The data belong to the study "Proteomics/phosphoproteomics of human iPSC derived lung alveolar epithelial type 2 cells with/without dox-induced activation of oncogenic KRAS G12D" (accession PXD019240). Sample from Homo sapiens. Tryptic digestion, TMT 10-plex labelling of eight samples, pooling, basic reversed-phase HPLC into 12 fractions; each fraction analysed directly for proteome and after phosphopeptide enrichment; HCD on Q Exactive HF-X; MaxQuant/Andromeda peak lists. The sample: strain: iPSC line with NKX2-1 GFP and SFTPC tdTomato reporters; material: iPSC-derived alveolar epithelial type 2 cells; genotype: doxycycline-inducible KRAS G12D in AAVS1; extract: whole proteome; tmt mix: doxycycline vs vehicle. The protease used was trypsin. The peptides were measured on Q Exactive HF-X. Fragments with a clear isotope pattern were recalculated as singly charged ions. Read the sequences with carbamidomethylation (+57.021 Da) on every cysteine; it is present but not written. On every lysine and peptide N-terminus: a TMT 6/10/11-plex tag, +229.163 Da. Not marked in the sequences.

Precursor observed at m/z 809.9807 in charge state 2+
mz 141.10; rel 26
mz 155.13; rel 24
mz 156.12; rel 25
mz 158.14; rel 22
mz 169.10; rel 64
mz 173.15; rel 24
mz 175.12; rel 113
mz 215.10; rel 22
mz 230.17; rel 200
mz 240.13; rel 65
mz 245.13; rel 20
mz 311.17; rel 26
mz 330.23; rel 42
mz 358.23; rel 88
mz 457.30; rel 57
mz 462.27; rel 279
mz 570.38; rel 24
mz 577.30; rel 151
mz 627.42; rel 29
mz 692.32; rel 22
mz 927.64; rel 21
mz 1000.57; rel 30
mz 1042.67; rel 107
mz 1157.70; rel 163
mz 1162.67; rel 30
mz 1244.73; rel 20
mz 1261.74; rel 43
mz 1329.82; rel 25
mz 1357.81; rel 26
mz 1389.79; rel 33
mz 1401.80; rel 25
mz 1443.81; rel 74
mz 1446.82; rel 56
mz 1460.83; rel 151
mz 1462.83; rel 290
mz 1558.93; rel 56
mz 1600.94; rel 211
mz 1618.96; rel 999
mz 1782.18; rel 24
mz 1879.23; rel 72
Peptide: QVLKDDSLSR
Est. probability: 0.99
Alternatives: -
Molecular formula: C64[13C]8H125N17[15N]2O22; Calculated monoisotopic mass: 1617.9456 Da; Mass error: +0.8 ppm; From protein: Inner nuclear membrane protein Man1 (LEMD3, Q9Y2U8); Species: Homo sapiens; Stretches of unproven order: none
Fragment matches:
| m/z | ion |
|---|---|
| 175.12 | y1+ |
| 462.27 | y4+ |
| 577.30 | y5+ |
| 692.32 | y6+ |
| 1162.67 | y8+ |
| 1261.74 | y9+ |
| 358.23 | b1+ |
| 457.30 | b2+ |
| 570.38 | b3+ |
| 927.64 | b4+ |
| 1042.67 | b5+ |
| 1157.70 | b6+ |
| 1244.73 | b7+ |
| 1357.81 | b8+ |
| 245.13 | y2-NH3+ |
| 330.23 | a1+ |
| 1329.82 | a8+ |
| 1618.96 | prec+ |
| 230.17 | intact tag |